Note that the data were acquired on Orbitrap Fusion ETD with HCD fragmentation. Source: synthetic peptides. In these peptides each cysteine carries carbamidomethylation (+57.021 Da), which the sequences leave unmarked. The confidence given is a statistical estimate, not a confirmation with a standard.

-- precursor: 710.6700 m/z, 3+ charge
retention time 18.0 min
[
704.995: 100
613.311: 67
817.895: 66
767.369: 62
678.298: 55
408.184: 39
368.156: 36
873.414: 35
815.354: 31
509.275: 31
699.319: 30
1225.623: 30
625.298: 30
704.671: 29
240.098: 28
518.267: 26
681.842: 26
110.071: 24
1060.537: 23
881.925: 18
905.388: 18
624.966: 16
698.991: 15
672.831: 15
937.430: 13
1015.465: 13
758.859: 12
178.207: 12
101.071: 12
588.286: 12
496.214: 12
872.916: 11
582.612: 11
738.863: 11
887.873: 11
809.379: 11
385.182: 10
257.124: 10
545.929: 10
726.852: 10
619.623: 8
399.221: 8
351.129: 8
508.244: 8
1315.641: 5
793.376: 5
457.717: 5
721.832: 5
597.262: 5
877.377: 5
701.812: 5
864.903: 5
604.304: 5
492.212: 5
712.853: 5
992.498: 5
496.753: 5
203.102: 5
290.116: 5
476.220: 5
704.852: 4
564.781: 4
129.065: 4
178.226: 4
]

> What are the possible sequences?
1. (pyro)-QQQQTGNHPITVHCSAGAGR, 99%

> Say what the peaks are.
y6 518.267; y7 678.298; y8 815.354; y8++ 408.184; y9++ 457.717; y10 1015.465; y10++ 508.244; y11++ 564.781; y12 1225.623; y12++ 613.311; y13++ 681.842; y14++ 738.863; y15++ 767.369; y16++ 817.895; y17++ 881.925; y17+++ 588.286; b2 240.098; b3 368.156; b4 496.214; b5 597.262; b8 905.388; b12 1315.641; b13++ 726.852; y12-H2O++ 604.304; y13-H2O++ 672.831; y15-NH3++ 758.859; y16-NH3++ 809.379; y17-H2O++ 872.916; y17-NH3++ 873.414; y18-NH3++ 937.430; b3-NH3 351.129; b16-NH3++ 877.377; precursor-H2O+++ 704.671; precursor-NH3+++ 704.995; internal AG 129.065; internal QQ 257.124; internal QQQ 385.182; imm(Q) 101.071; imm(H) 110.071